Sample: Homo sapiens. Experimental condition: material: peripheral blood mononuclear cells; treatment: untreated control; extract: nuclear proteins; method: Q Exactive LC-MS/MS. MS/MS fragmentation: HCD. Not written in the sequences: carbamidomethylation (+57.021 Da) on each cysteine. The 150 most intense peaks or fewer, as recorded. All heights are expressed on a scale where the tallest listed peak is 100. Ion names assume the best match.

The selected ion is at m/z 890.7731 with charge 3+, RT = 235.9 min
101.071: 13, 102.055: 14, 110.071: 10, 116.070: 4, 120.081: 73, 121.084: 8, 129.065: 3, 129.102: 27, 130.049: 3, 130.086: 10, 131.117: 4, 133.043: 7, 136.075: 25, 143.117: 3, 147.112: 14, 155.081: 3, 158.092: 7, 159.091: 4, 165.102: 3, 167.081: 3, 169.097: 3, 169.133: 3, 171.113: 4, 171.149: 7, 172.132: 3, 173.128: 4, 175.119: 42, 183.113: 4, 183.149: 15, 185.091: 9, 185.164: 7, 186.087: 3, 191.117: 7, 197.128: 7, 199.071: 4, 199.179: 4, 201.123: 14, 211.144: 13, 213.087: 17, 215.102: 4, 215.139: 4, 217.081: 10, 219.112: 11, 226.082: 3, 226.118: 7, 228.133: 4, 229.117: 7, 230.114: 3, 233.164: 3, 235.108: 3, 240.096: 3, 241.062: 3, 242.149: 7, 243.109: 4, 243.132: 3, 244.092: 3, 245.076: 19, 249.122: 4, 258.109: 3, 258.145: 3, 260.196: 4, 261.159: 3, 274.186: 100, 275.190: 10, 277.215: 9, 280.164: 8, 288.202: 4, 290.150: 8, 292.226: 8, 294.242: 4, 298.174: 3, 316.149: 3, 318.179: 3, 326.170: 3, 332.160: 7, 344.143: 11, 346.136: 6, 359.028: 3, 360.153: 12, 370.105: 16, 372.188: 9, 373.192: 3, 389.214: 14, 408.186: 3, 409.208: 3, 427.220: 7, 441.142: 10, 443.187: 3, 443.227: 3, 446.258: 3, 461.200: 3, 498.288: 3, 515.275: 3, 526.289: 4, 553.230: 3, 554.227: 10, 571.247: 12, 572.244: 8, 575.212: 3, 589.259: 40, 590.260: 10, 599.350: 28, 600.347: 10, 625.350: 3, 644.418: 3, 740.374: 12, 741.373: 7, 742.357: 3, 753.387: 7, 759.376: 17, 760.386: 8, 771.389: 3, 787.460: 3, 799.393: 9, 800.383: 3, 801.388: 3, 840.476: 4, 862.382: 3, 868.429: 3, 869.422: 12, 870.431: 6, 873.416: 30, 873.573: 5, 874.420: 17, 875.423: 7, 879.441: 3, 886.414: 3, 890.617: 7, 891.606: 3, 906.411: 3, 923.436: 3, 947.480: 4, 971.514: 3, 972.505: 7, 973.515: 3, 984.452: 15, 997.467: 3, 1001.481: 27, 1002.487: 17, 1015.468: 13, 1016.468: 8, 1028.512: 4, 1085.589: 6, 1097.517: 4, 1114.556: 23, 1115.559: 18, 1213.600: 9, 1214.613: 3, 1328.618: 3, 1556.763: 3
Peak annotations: 101.071 -> immonium Q, 102.055 -> immonium E, 120.081 -> immonium F, 121.084 -> immonium F 13C, 133.043 -> immonium C(cam), 158.092 -> y1-NH3, 173.128 -> int(IS-CO), 175.119 -> y1, 183.113 -> int(IS-H2O), 183.149 -> int(PI-CO), 185.091 -> a2, 199.071 -> int(SE-H2O), 201.123 -> int(IS), 211.144 -> int(PI), 213.087 -> b2, 215.102 -> int(VD), 217.081 -> int(SE), 226.118 -> int(QP), 229.117 -> int(EV), 230.114 -> int(TQ), 242.149 -> int(IQ), 243.109 -> int(QN), 245.076 -> int(DE), 249.122 -> int(FT), 274.186 -> y2, 275.190 -> y2 13C, 280.164 -> int(PIS-H2O), 298.174 -> int(PIS), 316.149 -> int(SEV), 326.170 -> int(PID), 332.160 -> a3, 344.143 -> int(VDE), 360.153 -> b3, 372.188 -> y3-NH3, 373.192 -> y3-NH3 13C, 389.214 -> y3, 427.220 -> int(PISE), 443.187 -> b4-H2O, 461.200 -> b4, 526.289 -> int(PISEV), 571.247 -> b5-H2O, 589.259 -> b5, 590.260 -> b5 13C, 599.350 -> y5, 600.347 -> y5 13C, 625.350 -> int(PISEVV), 742.357 -> y6-NH3, 759.376 -> y6, 760.386 -> y6 13C, 799.393 -> b7, 868.429 -> b8-H2O, 873.416 -> y7, 874.420 -> y7 13C, 875.423 -> y7 13C2, 886.414 -> b8, 984.452 -> y8-NH3, 997.467 -> b9-H2O, 1001.481 -> y8, 1002.487 -> y8 13C, 1015.468 -> b9, 1016.468 -> b9 13C, 1097.517 -> b10-NH3, 1213.600 -> b11, 1214.613 -> b11 13C, 1328.618 -> b12, 1556.763 -> b14
Best candidate: PDFTQPISEVVDEVIQNCPIDVR
Reliability: secure
Modifications: only the fixed ones
Molecular formula: C116H184N30O40S
Monoisotopic mass: 2669.3007 Da
Precursor mass error: -1.2 ppm
Explained intensity: 63%
Bonds covered: 17 of 22
Protein: Actin-related protein 3 (ACTR3, P61158)
Precursor neutral mass: 2669.297 Da
Stretches of unproven order: P1-D2, P6-I7, E13-V14, P19-I20